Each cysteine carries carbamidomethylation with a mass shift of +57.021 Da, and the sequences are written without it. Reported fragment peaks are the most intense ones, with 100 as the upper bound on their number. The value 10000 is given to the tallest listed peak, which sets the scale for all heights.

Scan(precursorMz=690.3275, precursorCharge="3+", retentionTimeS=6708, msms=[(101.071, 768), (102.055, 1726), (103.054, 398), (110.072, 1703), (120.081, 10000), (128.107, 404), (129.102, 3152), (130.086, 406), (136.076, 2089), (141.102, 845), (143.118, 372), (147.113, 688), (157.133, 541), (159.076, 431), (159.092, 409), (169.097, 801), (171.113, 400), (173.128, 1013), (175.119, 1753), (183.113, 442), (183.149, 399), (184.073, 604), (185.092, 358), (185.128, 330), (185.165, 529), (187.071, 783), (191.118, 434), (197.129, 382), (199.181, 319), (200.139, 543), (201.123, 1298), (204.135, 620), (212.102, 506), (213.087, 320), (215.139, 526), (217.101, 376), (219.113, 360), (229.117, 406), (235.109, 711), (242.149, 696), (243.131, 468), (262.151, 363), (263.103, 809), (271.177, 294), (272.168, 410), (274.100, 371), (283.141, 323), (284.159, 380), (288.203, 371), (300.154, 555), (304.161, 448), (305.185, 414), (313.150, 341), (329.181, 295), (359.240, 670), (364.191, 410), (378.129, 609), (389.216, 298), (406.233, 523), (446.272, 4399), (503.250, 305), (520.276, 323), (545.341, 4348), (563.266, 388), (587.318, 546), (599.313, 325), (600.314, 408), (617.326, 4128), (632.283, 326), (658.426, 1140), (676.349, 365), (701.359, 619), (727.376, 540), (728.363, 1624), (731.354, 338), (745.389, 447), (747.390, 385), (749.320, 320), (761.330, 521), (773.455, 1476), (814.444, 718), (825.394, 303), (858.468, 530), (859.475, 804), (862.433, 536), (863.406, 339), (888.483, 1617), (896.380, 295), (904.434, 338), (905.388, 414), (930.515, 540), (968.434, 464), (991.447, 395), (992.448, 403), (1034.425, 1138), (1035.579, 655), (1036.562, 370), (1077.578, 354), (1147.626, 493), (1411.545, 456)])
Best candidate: AKESSEESGEFDDLVSALR
How sure: high
Other contenders: none in contention
PTMs: none; Theoretical neutral mass: 2067.9597 Da; Intensity explained: 40%; Backbone bonds with an ion: 15 of 18; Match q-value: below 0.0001; Organism: Mus musculus; Neutral mass: 2067.961 Da
Labelled peaks:
120.081	Imm-F
446.272	y4
545.341	y5
175.119	y1
102.055	Imm-E
888.483	y8
773.455	y7
658.426	y6
1034.425	b10
359.240	y3
378.129	int FDD
200.139	b2
761.330	b7
1411.545	b13
183.113	b2-NH3
905.388	b9
288.203	y2
632.283	b6
503.250	b5
329.181	b3
271.177	y2-NH3

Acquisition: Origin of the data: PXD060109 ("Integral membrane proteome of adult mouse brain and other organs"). Organism of origin: Mus musculus. Experimental condition: genotype: wild type; material: lung; extract: integral membrane fraction (carbonate-extracted); time: adult. For digestion, trypsin was used.